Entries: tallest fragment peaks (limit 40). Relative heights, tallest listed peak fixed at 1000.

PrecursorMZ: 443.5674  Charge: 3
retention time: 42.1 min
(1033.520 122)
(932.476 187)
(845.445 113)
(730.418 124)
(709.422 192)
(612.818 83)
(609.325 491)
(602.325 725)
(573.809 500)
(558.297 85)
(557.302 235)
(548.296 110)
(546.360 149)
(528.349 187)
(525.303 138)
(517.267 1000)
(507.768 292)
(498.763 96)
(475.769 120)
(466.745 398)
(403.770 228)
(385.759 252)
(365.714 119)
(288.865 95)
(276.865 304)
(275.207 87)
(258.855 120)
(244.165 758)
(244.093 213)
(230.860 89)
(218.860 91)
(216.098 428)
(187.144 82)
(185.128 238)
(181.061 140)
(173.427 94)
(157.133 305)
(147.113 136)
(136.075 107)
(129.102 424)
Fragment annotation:
- b2, 216.098
- y1-H2O, 129.102
- y9(2+), 507.768
- y10(2+), 557.302
- y6, 709.422
- y5-H2O, 528.349
- y5, 546.360
- y10-CH4SO(2+), 525.303
- y1, 147.113
- y9-CH4SO(2+), 475.769
- y10-H2O(2+), 548.296
- Imm-Y, 136.075
- y9-H2O(2+), 498.763
- y2, 275.207
- y11-NH3(2+), 612.818
Rank 1: SQVGTM[Oxidation]YGTLKK
P(correct): 99%
PTMs: oxidation on M6
Precursor mass error: -0.2 ppm
Matched intensity: 29%
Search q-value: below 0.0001
Residues the ladder does not order: S1-Q2, G4-M6, G8-L10
Apparently also in the isolation window: IAITSDKPQTTR (3+, m/z 444.25): b2 185.128, y5 602.325, y6 730.418, y7 845.445, y8 932.476, y9 1033.520

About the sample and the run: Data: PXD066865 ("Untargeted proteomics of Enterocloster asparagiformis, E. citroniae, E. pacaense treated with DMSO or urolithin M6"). Experimental condition: material: cell lysate; treatment: vehicle (DMSO); time: 4 h. Peptides were generated by digestion with trypsin. Spectra were acquired on Orbitrap Fusion.